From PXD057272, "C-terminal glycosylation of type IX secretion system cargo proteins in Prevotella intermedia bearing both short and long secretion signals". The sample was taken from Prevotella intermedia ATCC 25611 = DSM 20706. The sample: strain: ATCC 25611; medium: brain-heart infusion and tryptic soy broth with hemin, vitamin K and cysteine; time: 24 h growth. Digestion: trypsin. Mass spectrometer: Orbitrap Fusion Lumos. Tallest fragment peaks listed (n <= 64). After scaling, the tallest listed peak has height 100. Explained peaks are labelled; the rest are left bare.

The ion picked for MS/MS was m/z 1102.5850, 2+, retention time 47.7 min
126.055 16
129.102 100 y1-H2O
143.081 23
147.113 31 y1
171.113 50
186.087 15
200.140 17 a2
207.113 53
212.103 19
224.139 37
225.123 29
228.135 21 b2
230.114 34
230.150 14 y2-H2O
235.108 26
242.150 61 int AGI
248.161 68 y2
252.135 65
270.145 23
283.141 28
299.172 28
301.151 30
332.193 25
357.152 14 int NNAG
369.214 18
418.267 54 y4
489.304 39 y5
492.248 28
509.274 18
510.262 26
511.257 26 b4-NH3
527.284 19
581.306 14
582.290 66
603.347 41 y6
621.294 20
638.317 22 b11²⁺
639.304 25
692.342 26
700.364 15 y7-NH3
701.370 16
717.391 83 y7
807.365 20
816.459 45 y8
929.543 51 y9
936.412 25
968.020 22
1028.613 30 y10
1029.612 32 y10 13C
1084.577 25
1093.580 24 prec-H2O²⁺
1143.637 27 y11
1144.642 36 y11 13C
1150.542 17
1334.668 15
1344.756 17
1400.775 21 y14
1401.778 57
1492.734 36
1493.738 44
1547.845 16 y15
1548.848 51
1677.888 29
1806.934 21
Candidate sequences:
1) QVK[Carbamyl]EEFGSIDVLVNNAGITK (confidence 0.70)
2) [Carbamyl]-QVKEEFGSIDVLVNNAGITK (confidence 0.10)
These differ only in where the modification sits.